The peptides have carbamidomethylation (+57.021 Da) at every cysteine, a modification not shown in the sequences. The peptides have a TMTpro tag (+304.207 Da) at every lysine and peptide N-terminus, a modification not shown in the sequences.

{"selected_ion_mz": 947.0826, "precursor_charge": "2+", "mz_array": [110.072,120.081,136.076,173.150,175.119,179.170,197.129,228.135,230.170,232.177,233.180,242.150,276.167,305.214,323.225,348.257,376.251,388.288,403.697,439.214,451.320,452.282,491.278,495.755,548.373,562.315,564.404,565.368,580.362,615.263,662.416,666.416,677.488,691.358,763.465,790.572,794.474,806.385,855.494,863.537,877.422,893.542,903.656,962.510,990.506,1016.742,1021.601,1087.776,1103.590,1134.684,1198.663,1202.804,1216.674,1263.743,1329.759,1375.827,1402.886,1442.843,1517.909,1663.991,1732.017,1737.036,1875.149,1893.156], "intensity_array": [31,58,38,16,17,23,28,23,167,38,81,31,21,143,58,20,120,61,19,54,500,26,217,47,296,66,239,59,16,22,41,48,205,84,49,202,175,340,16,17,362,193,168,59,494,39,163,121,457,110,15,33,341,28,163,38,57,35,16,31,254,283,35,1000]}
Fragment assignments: [(305.214, "whole tag"), (348.257, "a1+"), (376.251, "b1+"), (451.320, "y1+"), (491.278, "b2+"), (562.315, "b3+"), (564.404, "y2+"), (677.488, "y3+"), (691.358, "b4+"), (790.572, "y4+"), (806.385, "b5+"), (877.422, "b6+"), (903.656, "y5+"), (962.510, "a7+"), (990.506, "b7+"), (1016.742, "y6+"), (1087.776, "y7+"), (1103.590, "b8+"), (1198.663, "b9-H2O+"), (1202.804, "y8+"), (1216.674, "b9+"), (1329.759, "b10+"), (1402.886, "y10+"), (1442.843, "b11+"), (1517.909, "y11+"), (1893.156, "parent+")]
Peptide call: ADAEDAIILLLK
Certainty: 0.99
Runners-up: nothing close
Formula: C74[13C]14H151N15[15N]4O25; Calculated mass: 1892.1480 Da; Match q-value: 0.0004; Protein: Tetratricopeptide repeat protein 19, mitochondrial (TTC19, A0A9F2R3G4); Protein positions: 86-97; Measured neutral mass: 1892.151 Da; Order taken from the database: none

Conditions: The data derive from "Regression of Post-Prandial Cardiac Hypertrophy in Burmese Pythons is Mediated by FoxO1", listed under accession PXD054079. Sample organism: Python bivittatus. Peptides were generated by digestion with trypsin. These spectra were measured on Q Exactive HF-X. Processing: isotope clusters collapsed and converted to charge 1; other peaks left as measured.